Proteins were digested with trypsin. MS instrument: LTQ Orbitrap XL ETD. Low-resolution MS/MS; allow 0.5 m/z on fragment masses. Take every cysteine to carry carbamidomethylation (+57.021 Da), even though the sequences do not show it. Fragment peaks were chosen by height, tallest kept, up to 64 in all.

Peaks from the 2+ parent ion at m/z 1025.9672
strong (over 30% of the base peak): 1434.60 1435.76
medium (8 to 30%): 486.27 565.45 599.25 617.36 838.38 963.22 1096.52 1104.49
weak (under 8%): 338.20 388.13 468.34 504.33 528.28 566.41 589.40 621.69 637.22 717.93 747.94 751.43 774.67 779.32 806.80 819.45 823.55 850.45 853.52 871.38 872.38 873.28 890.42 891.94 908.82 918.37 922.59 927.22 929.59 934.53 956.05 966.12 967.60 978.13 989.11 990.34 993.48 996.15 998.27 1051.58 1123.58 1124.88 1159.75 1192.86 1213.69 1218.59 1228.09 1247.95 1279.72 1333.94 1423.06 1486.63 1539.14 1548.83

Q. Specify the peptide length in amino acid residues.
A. Length: 19 residues.

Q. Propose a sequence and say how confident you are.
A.
1) ADMDALPLQEESGEPFSSK: 0.99

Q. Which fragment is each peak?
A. 468.34 = y4, 565.45 = y5, 751.43 = y7, 838.38 = y8, 967.60 = y9, 1096.52 = y10, 1434.60 = y13, 717.93 = y13(2+), 504.33 = b5, 617.36 = b6, 1213.69 = b11, 1486.63 = b14, 486.27 = b5-18, 599.25 = b6-18, 589.40 = a6, 566.41 = y5 isotope, 1435.76 = y13 isotope

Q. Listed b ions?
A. b5, b6, b11 and b14.

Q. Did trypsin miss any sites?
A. Missed sites: 0.

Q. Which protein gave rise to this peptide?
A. Putative amidohydrolase (C3747_366g13, A0A2V2V2T8), residues 78 to 96; number of other genes with the same peptide: 5.

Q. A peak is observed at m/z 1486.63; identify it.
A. m/z 1486.63 is labelled b14, which refers to the first 14 residues (ADMDALPLQEESGE), charge 1+.